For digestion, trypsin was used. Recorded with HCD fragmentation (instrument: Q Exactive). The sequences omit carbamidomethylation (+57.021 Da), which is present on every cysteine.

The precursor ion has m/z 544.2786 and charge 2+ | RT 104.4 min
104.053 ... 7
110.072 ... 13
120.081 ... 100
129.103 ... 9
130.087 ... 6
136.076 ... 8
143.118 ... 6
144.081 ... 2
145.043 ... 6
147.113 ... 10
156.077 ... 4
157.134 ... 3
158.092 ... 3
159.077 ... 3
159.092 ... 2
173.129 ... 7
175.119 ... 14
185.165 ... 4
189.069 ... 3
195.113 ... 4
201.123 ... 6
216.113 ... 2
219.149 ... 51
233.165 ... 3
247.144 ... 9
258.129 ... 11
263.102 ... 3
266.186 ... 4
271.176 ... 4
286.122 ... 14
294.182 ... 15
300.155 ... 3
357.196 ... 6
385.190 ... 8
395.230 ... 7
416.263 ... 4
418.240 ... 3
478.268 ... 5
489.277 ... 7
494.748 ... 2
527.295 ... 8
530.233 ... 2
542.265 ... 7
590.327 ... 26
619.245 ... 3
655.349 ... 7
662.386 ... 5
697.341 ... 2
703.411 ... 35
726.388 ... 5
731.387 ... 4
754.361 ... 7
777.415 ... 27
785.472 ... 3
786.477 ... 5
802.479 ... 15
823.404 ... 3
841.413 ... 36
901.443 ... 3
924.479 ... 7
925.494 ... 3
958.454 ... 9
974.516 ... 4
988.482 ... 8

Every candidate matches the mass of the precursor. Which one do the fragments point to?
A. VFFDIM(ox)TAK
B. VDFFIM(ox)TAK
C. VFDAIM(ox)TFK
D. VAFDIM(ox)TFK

VFDAIM(ox)TFK, candidate C.

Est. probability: 99%
Ions assigned:
104.05: imm(M)
120.08: imm(F)
129.10: y1-H2O
130.09: y1-NH3
147.11: y1
219.15: a2
247.14: b2
263.10: internal-FD
294.18: y2
300.16: internal-DAI
395.23: y3
478.27: y4-CH4SO
494.75: y8^2
542.27: y4
655.35: y5
662.39: y6-CH4SO
726.39: y6
777.42: y7-CH4SO
823.40: y7-H2O
841.41: y7
924.48: y8-CH4SO
988.48: y8